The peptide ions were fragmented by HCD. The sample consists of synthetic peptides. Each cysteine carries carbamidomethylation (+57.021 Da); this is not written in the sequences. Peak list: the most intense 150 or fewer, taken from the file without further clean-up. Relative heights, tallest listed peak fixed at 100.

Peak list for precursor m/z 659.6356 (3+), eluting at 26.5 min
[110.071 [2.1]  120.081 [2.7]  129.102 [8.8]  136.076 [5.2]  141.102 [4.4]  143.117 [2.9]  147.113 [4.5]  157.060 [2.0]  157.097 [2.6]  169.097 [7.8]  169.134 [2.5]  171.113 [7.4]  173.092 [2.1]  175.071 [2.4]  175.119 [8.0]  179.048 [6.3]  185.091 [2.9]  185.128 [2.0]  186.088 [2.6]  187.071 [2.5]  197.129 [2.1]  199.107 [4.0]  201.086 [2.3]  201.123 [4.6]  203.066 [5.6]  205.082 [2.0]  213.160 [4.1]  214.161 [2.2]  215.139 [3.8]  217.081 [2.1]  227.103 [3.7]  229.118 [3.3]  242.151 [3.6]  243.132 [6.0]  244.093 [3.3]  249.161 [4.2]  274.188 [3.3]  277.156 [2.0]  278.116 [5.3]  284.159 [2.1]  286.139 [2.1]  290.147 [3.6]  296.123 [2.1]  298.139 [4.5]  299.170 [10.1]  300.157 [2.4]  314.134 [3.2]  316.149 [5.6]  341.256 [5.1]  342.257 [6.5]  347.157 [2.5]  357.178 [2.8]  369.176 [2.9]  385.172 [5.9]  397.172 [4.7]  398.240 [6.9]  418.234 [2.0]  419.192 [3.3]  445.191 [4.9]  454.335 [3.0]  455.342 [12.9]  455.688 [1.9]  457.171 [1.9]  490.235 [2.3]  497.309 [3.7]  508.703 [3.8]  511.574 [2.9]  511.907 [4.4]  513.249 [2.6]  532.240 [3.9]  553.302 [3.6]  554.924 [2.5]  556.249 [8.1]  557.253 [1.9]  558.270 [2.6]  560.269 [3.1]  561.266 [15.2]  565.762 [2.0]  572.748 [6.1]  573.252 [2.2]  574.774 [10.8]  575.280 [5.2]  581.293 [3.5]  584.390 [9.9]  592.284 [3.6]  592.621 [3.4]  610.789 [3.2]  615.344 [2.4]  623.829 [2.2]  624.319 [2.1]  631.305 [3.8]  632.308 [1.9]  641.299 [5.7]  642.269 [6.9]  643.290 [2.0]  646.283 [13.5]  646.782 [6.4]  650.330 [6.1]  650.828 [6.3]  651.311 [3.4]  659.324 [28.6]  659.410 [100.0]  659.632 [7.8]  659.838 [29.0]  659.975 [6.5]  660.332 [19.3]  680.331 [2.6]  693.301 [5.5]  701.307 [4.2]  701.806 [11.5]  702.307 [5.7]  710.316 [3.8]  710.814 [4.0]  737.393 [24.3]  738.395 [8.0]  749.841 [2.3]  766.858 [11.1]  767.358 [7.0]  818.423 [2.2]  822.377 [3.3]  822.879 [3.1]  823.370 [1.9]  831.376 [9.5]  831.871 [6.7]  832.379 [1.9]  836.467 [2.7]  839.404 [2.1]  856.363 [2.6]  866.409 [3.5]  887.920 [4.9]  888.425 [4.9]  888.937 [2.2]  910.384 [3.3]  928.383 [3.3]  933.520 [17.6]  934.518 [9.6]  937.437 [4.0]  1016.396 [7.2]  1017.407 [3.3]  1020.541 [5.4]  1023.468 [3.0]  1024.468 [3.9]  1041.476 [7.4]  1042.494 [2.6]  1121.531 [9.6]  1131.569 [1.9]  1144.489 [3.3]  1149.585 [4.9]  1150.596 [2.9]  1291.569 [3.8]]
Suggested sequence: SDLELQFKCYHHEDR, 99%
Calculated monoisotopic mass: 1975.8847 Da | Mass error: +0.2 ppm | Share of listed intensity explained: 28% | Order taken from the database: S1-D2
Interpreted peaks: b9++ = 561.266, y9++ = 646.283, y10-NH3++ = 701.806, y11++ = 766.858, b9 = 1121.531, y12++ = 831.376, y4 = 556.249, y1 = 175.119, p+++ = 659.632, y7 = 1016.396, y11++ iso1 = 767.358, y12++ iso1 = 831.871, y9++ iso1 = 646.782, y8++ = 572.748, y10-NH3++ iso1 = 702.307, b3 = 316.149, b2 = 203.066, y5 = 693.301, imm Y = 136.076, y13++ iso1 = 888.425, b4 = 445.191, y13++ = 887.920, b3-H2O = 298.139, y10-H2O++ = 701.307, y10++ iso1 = 710.814, y7++ = 508.703, y9 = 1291.569, y10++ = 710.316, y2 = 290.147, y13+++ = 592.284, y13+++ iso1 = 592.621, y3 = 419.192, y7 iso1 = 1017.407, y12-H2O++ = 822.377, y8 = 1144.489, y12-H2O++ iso1 = 822.879, imm F = 120.081, y6 = 856.363, b5 = 558.270, y5++ = 347.157, a2 = 175.071, y8++ iso1 = 573.252, imm H = 110.071, y12++ iso2 = 832.379, y4 iso1 = 557.253